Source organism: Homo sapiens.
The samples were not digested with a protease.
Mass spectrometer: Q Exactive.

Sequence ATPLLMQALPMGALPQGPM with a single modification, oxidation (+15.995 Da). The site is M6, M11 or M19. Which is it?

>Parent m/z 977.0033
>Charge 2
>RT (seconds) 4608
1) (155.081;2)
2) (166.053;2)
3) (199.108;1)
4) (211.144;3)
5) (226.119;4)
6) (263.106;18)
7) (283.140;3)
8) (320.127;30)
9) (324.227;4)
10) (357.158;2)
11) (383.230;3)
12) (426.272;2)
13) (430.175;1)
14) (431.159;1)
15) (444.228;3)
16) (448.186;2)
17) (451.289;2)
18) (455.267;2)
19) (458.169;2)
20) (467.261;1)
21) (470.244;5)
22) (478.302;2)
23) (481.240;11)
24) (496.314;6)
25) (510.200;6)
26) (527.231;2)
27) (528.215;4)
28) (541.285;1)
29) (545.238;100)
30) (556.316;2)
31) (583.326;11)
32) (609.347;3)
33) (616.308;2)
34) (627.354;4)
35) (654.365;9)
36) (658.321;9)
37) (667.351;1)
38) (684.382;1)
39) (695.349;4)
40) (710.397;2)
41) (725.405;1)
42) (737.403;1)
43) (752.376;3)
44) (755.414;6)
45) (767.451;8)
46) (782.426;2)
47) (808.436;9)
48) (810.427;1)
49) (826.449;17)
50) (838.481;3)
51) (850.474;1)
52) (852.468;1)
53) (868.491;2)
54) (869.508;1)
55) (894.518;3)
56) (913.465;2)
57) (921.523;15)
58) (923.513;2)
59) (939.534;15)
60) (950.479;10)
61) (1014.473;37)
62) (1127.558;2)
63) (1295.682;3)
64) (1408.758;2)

ion(s): y2 at 263.106, y3 at 320.127 and y5 at 545.238 | fits: M19 | does not fit: M11. Checked against y3 at 320.127, y5 at 545.238 and y10 at 1014.473: M19 fits, no fit for M6. The site of modification is M19; the peptide is ATPLLMQALPMGALPQGPM[Oxidation].

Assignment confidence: near certain, 99%
Peak annotations:
* 155.08 = b2-H2O
* 166.05 = y1
* 199.11 = y2-CH4SO
* 211.14 = internal PL
* 226.12 = internal PQ
* 263.11 = y2
* 283.14 = internal PQG
* 320.13 = y3
* 324.23 = internal PLL
* 357.16 = internal PMGA
* 383.23 = b4
* 430.18 = y4-H2O
* 431.16 = y4-NH3
* 444.23 = internal LMQA
* 448.19 = y4
* 455.27 = internal PLLM
* 470.24 = internal PMGAL
* 478.30 = b5-H2O
* 481.24 = y5-CH4SO
* 496.31 = b5
* 528.22 = y5-NH3
* 545.24 = y5
* 583.33 = internal PLLMQ
* 609.35 = b6-H2O
* 627.35 = b6
* 654.37 = internal PLLMQA
* 658.32 = y6
* 737.40 = b7-H2O
* 755.41 = b7
* 808.44 = b8-H2O
* 826.45 = b8
* 921.52 = b9-H2O
* 939.53 = b9
* 950.48 = y10-CH4SO
* 1014.47 = y10
* 1127.56 = y11
* 1295.68 = b13
* 1408.76 = b14